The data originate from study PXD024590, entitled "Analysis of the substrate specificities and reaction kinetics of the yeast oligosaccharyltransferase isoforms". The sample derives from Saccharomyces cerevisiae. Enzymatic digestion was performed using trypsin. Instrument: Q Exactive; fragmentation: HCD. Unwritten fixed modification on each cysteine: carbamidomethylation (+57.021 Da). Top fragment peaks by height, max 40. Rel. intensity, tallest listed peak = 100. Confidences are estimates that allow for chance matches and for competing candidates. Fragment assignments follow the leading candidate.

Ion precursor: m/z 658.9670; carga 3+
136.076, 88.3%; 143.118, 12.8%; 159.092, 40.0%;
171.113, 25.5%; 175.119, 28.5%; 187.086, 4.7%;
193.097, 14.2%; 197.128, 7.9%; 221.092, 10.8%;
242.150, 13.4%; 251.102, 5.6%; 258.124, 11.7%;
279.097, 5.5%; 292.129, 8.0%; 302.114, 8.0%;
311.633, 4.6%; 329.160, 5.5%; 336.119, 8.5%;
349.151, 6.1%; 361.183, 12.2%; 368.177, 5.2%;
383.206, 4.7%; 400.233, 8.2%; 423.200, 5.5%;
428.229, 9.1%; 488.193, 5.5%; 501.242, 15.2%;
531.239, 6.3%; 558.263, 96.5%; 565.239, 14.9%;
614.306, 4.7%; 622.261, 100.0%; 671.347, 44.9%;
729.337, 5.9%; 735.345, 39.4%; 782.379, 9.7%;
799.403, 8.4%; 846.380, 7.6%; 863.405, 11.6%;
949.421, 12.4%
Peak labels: immonium Y at 136.076; a2+ at 143.118; immonium W at 159.092; b2+ at 171.113; y1+ at 175.119; internal-YG-CO at 193.097; internal-YG at 221.092; b3+ at 242.150; internal-DY-CO at 251.102; internal-AW at 258.124; internal-DY at 279.097; internal-YQ at 292.129; internal-WD at 302.114; y6++ at 311.633; internal-AAW at 329.160; internal-DYG at 336.119; internal-GYQ at 349.151; y3+ at 361.183; y7++ at 368.177; a4+ at 400.233; y8-H2O++ at 423.200; b4+ at 428.229; internal-WWD at 488.193; y5-CH4SO+ at 501.242; y6-CH4SO+ at 558.263; y5+ at 565.239; b5+ at 614.306; y6+ at 622.261; y7-CH4SO+ at 671.347; b6+ at 729.337; y7+ at 735.345; y8-CH4SO+ at 799.403; y8-NH3+ at 846.380; y8+ at 863.405; b8+ at 949.421
Candidates, best first:
  VAAWWDYGYQIGGM(ox)ADR (near certain)
Monoisotopic mass: 1973.8730 Da; Share of listed intensity explained: 95%; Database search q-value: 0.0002; Organism: Saccharomyces cerevisiae; Measured neutral mass: 1973.879 Da